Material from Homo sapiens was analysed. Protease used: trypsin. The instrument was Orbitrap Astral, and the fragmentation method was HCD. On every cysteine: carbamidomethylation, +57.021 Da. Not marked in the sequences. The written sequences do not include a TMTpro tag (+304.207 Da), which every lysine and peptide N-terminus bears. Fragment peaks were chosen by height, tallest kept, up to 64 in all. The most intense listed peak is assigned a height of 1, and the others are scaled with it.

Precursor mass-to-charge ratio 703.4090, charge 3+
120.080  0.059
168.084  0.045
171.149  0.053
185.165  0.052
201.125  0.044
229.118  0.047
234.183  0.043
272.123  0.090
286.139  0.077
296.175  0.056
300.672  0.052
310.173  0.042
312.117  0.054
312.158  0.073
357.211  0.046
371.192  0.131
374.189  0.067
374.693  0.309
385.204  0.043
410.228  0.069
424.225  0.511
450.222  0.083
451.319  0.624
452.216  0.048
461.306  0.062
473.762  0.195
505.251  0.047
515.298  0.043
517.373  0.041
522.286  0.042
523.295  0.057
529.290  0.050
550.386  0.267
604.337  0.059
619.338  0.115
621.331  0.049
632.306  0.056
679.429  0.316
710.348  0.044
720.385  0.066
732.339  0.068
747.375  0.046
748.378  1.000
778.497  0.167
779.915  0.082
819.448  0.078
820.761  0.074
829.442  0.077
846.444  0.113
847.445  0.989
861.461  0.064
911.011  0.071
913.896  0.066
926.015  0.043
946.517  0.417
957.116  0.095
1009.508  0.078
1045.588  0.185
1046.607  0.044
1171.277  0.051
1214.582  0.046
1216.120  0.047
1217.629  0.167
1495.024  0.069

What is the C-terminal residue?
Lysine [K].

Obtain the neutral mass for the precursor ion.
Taking the proton mass 1.00728 off the m/z and then multiplying by 3 gives 2107.205 Da.

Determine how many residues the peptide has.
14 amino acid residues.

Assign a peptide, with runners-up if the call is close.
NAEEVVVGDLVEVK
Estimated confidence: 0.99

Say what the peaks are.
b4 (748.378), b5 (847.445), y1 (451.319), b6 (946.517), y3 (679.429), y2 (550.386), b7 (1045.588), y4 (778.497), b9 (1217.629), internal VVGD (371.192), b3 (619.338), internal VGD (272.123), a5 (819.448), b5-H2O (829.442), internal GDL (286.139), a4 (720.385), internal EV (229.118), y7-NH3 (1046.607), internal EV-CO (201.125)

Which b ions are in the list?
b3, b4, b5, b6, b7 and b9.

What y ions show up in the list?
y1, y2, y3 and y4.

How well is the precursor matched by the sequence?
The m/z calculates to 703.4080, so the error is +1.4 ppm.